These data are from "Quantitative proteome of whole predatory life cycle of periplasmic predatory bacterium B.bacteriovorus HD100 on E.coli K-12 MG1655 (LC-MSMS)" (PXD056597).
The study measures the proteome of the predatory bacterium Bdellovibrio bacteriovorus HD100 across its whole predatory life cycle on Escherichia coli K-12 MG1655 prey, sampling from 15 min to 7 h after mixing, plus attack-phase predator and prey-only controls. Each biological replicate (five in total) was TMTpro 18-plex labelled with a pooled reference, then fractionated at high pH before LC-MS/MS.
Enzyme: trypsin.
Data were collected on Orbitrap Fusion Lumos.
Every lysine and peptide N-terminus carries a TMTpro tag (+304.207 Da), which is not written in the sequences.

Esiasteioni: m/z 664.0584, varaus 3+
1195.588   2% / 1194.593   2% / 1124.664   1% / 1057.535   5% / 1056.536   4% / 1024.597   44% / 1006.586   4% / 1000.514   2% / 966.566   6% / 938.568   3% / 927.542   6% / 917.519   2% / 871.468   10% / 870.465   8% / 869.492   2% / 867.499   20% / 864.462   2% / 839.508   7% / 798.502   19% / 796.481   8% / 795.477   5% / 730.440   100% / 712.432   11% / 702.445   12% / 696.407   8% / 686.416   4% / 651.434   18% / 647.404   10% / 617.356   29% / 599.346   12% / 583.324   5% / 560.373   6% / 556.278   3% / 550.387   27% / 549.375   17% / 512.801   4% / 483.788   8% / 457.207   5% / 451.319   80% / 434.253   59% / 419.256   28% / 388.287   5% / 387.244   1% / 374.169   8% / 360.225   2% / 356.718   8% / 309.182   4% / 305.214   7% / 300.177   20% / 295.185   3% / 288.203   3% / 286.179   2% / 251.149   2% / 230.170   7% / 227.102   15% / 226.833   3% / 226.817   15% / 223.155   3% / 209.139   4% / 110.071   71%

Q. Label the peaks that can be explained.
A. y1+ at 451.319; y2+ at 550.387; y3+ at 651.434; y4+ at 798.502; y5+ at 927.542; y6+ at 1024.597; y6++ at 512.801; b1+ at 419.256; b3+ at 617.356; b4+ at 730.440; b5+ at 867.499; b5++ at 434.253; b6+ at 966.566; b6++ at 483.788; y6-H2O+ at 1006.586; b3-H2O+ at 599.346; b4-H2O+ at 712.432; a4+ at 702.445; a5+ at 839.508; a6+ at 938.568; internal-LH-CO at 223.155; internal-PE at 227.102; internal-LH at 251.149; internal-PEF at 374.169; imm H at 110.071; cleaved tag at 305.214

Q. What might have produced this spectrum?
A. NPTLHVPEFTVK
Certainty: high, 99%
Likely co-fragmented peptide: MFLVHGEPVAADELR [z=3] - y2+ at 288.203; b2+ at 583.324; b3+ at 696.407; b4+ at 795.477; y8+ at 870.465; y10+ at 1056.536